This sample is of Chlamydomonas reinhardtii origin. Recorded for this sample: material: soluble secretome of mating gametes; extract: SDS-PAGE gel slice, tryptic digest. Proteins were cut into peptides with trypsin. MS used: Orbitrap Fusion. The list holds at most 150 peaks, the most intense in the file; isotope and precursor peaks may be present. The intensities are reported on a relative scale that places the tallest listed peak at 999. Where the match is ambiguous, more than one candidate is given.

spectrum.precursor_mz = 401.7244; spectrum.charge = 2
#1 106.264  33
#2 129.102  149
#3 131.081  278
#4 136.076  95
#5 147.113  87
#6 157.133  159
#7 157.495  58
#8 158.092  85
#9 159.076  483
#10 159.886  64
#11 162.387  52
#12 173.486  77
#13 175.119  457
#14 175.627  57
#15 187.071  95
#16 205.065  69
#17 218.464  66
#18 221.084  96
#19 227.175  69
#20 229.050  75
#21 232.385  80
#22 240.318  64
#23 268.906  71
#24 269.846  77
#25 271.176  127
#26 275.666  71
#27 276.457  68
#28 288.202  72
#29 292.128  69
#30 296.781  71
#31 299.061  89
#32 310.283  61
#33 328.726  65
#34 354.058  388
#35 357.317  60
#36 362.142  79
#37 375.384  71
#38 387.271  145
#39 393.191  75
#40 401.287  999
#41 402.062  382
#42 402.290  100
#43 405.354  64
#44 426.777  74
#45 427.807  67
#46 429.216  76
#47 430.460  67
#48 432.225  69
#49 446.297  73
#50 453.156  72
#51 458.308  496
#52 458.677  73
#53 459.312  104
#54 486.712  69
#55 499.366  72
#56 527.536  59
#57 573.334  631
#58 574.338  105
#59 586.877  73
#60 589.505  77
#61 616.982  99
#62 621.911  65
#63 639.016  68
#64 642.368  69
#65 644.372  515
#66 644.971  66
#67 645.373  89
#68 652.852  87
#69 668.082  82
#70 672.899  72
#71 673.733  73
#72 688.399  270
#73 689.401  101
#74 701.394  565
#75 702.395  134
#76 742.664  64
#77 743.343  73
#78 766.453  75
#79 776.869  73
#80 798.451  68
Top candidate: TGADAVLR, probability 99%
PTMs: none
Molecular formula: C33H59N11O12
Matched intensity: 40%
Bond coverage: 7 of 7
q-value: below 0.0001
Source protein: Uncharacterized protein (CHLRE_12g510550v5, A0A2K3D2L5)
Residues: 303-310
Observed mass: 801.434 Da
Stretches of unproven order: none
Fragment annotation: 175.12 -> y1, 288.20 -> y2, 387.27 -> y3, 458.31 -> y4, 573.33 -> y5, 644.37 -> y6, 701.39 -> y7, 159.08 -> b2, 158.09 -> y1-NH3, 271.18 -> y2-NH3, 131.08 -> a2, 187.07 -> internal AD, 459.31 -> y4 M+1, 574.34 -> y5 M+1, 645.37 -> y6 M+1, 702.40 -> y7 M+1